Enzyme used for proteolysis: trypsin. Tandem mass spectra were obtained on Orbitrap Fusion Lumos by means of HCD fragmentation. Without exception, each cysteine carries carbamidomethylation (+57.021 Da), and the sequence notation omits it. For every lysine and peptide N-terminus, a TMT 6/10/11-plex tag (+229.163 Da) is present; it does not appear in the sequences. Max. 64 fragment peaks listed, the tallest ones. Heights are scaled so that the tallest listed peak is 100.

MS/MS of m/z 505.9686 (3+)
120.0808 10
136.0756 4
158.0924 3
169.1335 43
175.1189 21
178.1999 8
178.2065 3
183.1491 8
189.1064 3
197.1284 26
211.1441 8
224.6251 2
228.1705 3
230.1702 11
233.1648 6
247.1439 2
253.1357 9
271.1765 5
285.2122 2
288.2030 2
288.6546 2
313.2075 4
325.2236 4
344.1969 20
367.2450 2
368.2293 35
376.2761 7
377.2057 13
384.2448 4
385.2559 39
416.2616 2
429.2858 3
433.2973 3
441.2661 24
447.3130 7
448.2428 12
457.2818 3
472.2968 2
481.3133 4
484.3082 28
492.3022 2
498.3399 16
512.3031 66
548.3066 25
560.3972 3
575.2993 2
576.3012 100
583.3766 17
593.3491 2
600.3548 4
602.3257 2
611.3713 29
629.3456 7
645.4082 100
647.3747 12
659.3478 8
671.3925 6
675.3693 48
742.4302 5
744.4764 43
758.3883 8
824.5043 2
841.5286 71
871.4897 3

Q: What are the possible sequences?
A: M[+15.9949]AGAVPVFIPLR
Est. probability: 99%

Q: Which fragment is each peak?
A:
120.0808,imm. F
158.0924,y1-NH3
169.1335,int(VP-CO)
175.1189,y1
183.1491,int(IP-CO)
197.1284,int(VP)
211.1441,int(IP)
230.1702,tag ion
247.1439,int(VF)
271.1765,y2-NH3
288.2030,y2
344.1969,int(PVF)
367.2450,y3-H2O
368.2293,y3-NH3
377.2057,b1
384.2448,b2-CH4SO
385.2559,y3
441.2661,b3-CH4SO
448.2428,b2
457.2818,int(PVFI)
481.3133,y4-NH3
498.3399,y4
512.3031,b4-CH4SO
548.3066,a4
576.3012,b4
611.3713,b5-CH4SO
645.4082,y5
647.3747,a5
675.3693,b5
744.4764,y6
824.5043,y7-NH3
841.5286,y7
871.4897,b7

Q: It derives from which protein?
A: Kynurenine--oxoglutarate transaminase 3 (Kyat3, Q71RI9), residues 169 to 180.

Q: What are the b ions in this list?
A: b1, b2, b4, b5 and b7.

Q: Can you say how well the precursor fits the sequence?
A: The calculated value is m/z 505.9688, and the resulting error is -0.4 ppm.

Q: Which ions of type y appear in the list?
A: y1, y2, y3, y4, y5, y6 and y7.